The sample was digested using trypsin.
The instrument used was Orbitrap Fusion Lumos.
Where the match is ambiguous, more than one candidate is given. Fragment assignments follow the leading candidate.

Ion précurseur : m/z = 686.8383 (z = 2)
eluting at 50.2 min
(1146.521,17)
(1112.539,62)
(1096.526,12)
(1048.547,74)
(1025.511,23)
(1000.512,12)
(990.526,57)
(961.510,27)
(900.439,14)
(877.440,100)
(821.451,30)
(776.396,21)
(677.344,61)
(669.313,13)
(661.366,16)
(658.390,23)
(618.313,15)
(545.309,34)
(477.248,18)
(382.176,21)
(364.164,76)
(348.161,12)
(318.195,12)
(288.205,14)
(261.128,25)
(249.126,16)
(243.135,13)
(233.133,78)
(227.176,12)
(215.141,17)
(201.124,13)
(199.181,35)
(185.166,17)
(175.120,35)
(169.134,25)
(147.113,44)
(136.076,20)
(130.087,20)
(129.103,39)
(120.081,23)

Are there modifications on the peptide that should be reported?
Yes. On the peptide: oxidation on M1 and oxidation on M5.

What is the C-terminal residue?
Arginine, i.e. R.

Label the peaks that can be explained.
136.076 imm(Y) | 175.120 y1 | 233.133 a2 | 261.128 b2 | 348.161 b3 | 545.309 y5 | 658.390 y6 | 821.451 y7 | 961.510 y9-CH4SO | 1025.511 y9 | 1048.547 y10-CH4SO | 1112.539 y10

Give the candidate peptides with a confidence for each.
M(ox)ISGM(ox)YLGELAR
Match confidence: confident